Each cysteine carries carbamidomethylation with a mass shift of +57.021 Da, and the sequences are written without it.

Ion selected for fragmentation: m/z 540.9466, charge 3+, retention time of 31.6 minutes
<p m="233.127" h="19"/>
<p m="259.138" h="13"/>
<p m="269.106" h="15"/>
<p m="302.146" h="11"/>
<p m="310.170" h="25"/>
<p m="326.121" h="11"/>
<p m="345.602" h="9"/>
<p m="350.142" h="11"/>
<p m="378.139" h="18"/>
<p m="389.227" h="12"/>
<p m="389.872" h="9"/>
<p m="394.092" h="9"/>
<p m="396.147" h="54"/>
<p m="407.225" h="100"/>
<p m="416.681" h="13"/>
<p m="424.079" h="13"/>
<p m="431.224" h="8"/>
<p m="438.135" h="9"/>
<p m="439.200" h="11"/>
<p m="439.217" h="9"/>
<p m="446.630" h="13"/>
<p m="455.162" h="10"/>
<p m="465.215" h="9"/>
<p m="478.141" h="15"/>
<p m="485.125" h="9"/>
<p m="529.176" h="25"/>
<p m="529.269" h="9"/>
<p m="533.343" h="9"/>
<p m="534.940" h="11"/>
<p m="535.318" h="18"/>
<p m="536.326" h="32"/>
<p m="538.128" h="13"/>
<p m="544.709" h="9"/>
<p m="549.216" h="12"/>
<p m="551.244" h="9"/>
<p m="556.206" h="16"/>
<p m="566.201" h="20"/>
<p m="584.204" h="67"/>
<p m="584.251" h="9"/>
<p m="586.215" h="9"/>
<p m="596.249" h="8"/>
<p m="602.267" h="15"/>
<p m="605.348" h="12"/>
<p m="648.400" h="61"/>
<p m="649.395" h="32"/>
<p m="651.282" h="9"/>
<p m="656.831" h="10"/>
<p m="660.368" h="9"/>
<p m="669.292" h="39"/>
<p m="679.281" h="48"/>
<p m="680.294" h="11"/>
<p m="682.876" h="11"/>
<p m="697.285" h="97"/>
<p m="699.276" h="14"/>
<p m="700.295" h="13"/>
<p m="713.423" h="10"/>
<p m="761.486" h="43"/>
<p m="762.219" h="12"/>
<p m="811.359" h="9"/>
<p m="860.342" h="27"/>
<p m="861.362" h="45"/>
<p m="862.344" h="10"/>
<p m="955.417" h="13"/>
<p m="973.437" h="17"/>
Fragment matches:
- 310.170: y2 +YK
- 407.225: y3 +P
- 535.318: y4 +K
- 648.400: y5 +L
- 761.486: y6 +I
- 396.147: b3 +EEH
- 584.204: b5 +MG
- 697.285: b6 +I
- 860.342: b7 +Y
- 973.437: b8 +I
- 378.139: b3-H2O
- 566.201: b5-H2O
- 679.281: b6-H2O
- 955.417: b8-H2O
- 669.292: a6
- 534.940: precursor-H2O 3+
- 269.106: internal-HM
Leading candidate: EEHMGIYILKPYK
Estimated confidence: 99%
Other contenders: -
Formula: C76H117N17O20S; Error: -12.4 ppm; Intensity explained: 53%; Backbone bonds with an ion: 8 of 12; Neutral mass: 1619.818 Da; Residues the ladder does not order: E1-H3, M4-G5, Y12-K13

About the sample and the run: The sample: organism: Macaca fascicularis; material: sperm. Proteins were proteolysed with trypsin. The instrument was timsTOF Pro.